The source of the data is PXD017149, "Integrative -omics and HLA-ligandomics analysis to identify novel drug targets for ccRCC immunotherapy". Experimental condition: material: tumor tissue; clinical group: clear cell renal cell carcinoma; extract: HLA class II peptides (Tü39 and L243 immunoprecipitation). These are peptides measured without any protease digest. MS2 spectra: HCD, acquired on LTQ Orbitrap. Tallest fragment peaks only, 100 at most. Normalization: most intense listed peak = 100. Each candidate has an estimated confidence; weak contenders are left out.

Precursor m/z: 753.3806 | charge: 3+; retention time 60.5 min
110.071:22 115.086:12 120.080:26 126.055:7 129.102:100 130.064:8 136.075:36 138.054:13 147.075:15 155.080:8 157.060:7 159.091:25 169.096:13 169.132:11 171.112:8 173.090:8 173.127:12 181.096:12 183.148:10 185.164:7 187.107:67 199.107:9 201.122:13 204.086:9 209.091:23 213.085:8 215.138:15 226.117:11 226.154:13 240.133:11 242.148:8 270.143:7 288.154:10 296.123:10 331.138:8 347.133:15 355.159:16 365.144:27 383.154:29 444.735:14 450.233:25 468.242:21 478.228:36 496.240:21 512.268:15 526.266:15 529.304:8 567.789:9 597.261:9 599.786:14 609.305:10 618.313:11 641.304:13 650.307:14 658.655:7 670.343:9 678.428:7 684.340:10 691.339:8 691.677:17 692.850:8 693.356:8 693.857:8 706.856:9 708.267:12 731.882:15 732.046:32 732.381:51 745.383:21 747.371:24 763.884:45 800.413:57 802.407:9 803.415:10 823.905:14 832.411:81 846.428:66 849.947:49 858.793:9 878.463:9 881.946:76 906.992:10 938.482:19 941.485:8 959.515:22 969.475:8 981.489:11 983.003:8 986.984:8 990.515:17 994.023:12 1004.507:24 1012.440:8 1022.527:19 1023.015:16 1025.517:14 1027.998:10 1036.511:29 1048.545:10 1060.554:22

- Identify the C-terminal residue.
  Alanine, i.e. A.

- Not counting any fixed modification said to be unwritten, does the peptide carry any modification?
  Yes, specifically cyclisation to pyroglutamate on the N-terminus and oxidation on M10.

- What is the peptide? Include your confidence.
  [Gln->pyro-Glu]-QPSSIVHRYM[Oxidation]TITSERSVPA
Estimated probability: 99%

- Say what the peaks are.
  110.071: immonium H | 136.075: immonium Y | 169.096: y2-H2O | 173.127: int(SI-CO) | 181.096: a2 | 187.107: y2 | 201.122: int(SI) | 209.091: b2 | 215.138: int(TI) | 270.143: int(SSI-H2O) | 288.154: int(SSI) | 296.123: b3 | 355.159: a4 | 365.144: b4-H2O | 383.154: b4 | 444.735: b8++ | 468.242: a5 | 478.228: b5-H2O | 496.240: b5 | 526.266: b9++ | 529.304: y5 | 599.786: b10++ | 641.304: b11-H2O++ | 650.307: b11++ | 706.856: b12++ | 731.882: y13-CH4SO++ | 732.046: prec-CH4SO+++ | 732.381: prec-CH4SO+++ 13C | 745.383: y7 | 747.371: prec-H2O+++ | 763.884: y13++ | 800.413: y14-CH4SO++ | 823.905: y14-NH3++ | 832.411: y14++ | 846.428: y8 | 849.947: y15-CH4SO++ | 881.946: y15++ | 938.482: y16++ | 959.515: y9 | 986.984: b17++ | 1025.517: y18++ | 1027.998: b18-NH3++ | 1036.511: b18++ | 1060.554: y10

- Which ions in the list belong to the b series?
  b2, b3, b4, b5, b8, b9, b10, b11, b12, b17 and b18.

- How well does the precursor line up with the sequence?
  Calculation gives m/z 753.3793, hence an error of +1.7 ppm.

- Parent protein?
  EGF-containing fibulin-like extracellular matrix protein 2 (EFEMP2, O95967), residues 339 to 358.

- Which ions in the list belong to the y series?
  y2, y5, y7, y8, y9, y10, y13, y14, y15, y16 and y18.